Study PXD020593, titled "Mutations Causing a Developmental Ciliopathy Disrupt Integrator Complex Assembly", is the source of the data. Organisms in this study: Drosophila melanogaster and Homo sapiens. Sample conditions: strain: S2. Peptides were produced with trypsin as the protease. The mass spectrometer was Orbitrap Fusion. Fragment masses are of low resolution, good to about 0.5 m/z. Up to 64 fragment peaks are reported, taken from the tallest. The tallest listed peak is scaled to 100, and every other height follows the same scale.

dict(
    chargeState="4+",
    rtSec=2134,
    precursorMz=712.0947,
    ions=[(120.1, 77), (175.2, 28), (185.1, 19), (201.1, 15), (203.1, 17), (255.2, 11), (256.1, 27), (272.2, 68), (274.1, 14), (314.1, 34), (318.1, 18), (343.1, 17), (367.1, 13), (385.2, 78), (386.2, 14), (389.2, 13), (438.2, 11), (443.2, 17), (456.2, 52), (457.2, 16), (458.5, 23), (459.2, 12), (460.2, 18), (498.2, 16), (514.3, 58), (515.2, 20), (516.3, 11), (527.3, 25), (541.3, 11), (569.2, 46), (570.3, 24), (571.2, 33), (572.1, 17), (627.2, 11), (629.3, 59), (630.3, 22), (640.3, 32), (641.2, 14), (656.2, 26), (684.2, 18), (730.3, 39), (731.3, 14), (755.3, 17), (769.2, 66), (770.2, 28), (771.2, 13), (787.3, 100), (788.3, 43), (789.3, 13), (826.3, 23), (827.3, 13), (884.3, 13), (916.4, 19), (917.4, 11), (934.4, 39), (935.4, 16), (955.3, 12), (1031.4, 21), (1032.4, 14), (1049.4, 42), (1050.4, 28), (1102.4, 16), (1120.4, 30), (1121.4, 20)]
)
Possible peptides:
  AAIEALAEPTDEQLAAMADFGTDELPR (secure, 99%)
Modifications: none
Calculated monoisotopic mass: 2844.3488 Da
Precursor error: +0.3 ppm
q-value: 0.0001
Taxon: Drosophila melanogaster
Peak labels: 120.1 -> imm(F) | 175.2 -> y1+ | 256.1 -> b3+ | 272.2 -> y2+ | 367.1 -> b4-H2O+ or y3-H2O+ | 385.2 -> y3+ or b4+ | 438.2 -> b5-H2O+ | 456.2 -> b5+ | 457.2 -> b5+ M+1 | 514.3 -> y4+ | 515.2 -> y4+ M+1 | 541.3 -> a6+ | 569.2 -> b6+ | 629.3 -> y5+ | 630.3 -> y5+ M+1 | 640.3 -> b7+ | 641.2 -> b7+ M+1 | 730.3 -> y6+ | 731.3 -> y6+ M+1 | 769.2 -> b8+ | 787.3 -> y7+ | 788.3 -> y7+ M+1 | 916.4 -> y8-H2O+ | 934.4 -> y8+ | 935.4 -> y8+ M+1 | 1031.4 -> y9-H2O+ | 1049.4 -> y9+ | 1050.4 -> y9+ M+1 | 1102.4 -> y10-H2O+ | 1120.4 -> y10+ | 1121.4 -> y10+ M+1